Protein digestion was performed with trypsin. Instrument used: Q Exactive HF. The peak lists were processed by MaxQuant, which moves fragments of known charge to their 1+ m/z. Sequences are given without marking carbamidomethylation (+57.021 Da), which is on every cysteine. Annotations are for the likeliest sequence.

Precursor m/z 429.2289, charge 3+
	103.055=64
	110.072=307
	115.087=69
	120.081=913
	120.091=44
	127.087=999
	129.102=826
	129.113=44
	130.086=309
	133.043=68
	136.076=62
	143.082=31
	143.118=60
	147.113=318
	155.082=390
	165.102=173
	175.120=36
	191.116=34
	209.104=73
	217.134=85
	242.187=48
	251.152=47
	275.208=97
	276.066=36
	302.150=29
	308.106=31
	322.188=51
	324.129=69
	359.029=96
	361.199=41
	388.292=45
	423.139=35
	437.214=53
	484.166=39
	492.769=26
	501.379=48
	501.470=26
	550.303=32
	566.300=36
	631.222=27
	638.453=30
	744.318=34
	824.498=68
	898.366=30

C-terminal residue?
K, lysine.

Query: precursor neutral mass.
Multiplying (m/z − 1.00728) by 3 gives a neutral mass of 1284.665 Da.

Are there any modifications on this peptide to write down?
Nope.

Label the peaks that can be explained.
m/z 147.113: y1
m/z 275.208: y2
m/z 388.292: y3
m/z 501.379: y4
m/z 824.498: y7
m/z 492.769: y8++
m/z 566.300: y9++
m/z 155.082: b2
m/z 302.150: b3
m/z 129.102: y1-H2O
m/z 130.086: y1-NH3
m/z 127.087: a2
m/z 209.104: int AH
m/z 242.187: int LK
m/z 251.152: int HL
m/z 276.066: int CD
m/z 308.106: int FC
m/z 322.188: int AHL
m/z 324.129: int DAH
m/z 437.214: int DAHL
m/z 110.072: immonium H
m/z 120.081: immonium F
m/z 133.043: immonium C(cam)

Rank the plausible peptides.
GPFCDAHLLKK
Estimated confidence: 0.99
Competing matches: nothing close

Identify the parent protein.
Small ribosomal subunit protein uS19 (rpsS, Q0K623), residues 8 to 18.

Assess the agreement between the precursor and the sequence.
The calculated m/z is 429.2289, so the error is 0.0 ppm.